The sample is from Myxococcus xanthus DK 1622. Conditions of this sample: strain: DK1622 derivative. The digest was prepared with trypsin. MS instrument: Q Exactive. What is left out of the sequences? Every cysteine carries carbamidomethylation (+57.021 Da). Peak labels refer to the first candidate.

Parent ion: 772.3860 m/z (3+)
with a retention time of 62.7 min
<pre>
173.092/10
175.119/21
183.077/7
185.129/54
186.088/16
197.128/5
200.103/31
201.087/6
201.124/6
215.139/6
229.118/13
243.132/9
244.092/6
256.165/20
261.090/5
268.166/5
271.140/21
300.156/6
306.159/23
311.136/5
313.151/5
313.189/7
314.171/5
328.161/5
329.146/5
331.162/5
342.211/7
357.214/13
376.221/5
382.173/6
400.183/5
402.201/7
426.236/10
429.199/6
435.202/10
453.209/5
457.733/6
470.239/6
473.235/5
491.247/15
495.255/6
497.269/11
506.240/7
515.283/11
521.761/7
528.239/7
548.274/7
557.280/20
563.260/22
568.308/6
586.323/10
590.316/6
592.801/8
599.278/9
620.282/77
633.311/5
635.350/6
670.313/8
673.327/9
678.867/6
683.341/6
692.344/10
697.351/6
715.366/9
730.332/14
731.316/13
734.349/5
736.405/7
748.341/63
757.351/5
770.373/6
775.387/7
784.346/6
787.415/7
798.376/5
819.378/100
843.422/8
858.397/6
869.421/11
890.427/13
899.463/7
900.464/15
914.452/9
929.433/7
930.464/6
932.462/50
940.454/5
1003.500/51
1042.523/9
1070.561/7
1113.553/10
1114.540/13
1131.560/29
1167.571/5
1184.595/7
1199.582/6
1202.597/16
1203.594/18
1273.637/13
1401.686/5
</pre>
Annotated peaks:
175.119 y1 +R
306.159 y2 +M
435.202 y3 +E
506.240 y4 +A
563.260 y5 +G
620.282 y6 +G
748.341 y7 +Q
819.378 y8 +A
932.462 y9 +L
1003.500 y10 +A
1131.560 y11 +Q
1202.597 y12 +A
1273.637 y13 +A
1401.686 y14 +Q
185.129 b2 +AI
256.165 b3 +A
357.214 b4 +T
515.283 b6 +SA
586.323 b7 +A
715.366 b8 +E
843.422 b9 +Q
914.452 b10 +A
1042.523 b11 +Q
1113.553 b12 +A
1184.595 b13 +A
730.332 y7-H2O
731.316 y7-NH3
457.733 y9-H2O^2+
1114.540 y11-NH3
557.280 y11-H2O^2+
592.801 y12-H2O^2+
692.344 y14-H2O^2+
426.236 b5-H2O
497.269 b6-H2O
568.308 b7-H2O
697.351 b8-H2O
1167.571 b13-NH3
173.092 internal AT
183.077 internal AE-H2O
186.088 internal QG
200.103 internal QA
201.087 internal AE
261.090 internal EM
271.140 internal AQA
311.136 internal AEQ-H2O
313.189 internal QAL
328.161 internal QAQ
329.146 internal AEQ
331.162 internal ATSA
400.183 internal AAEQ
1203.594 y12 isotope
Candidate peptides:
- AIATSAAEQAQAAQALAQGGAEMR | 0.99
Modified residues: none
Theoretical neutral mass: 2314.1336 Da
Precursor error: +1.1 ppm
Share of listed intensity explained: 73%
Bond coverage: 21 of 23
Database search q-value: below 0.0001
Neutral mass: 2314.136 Da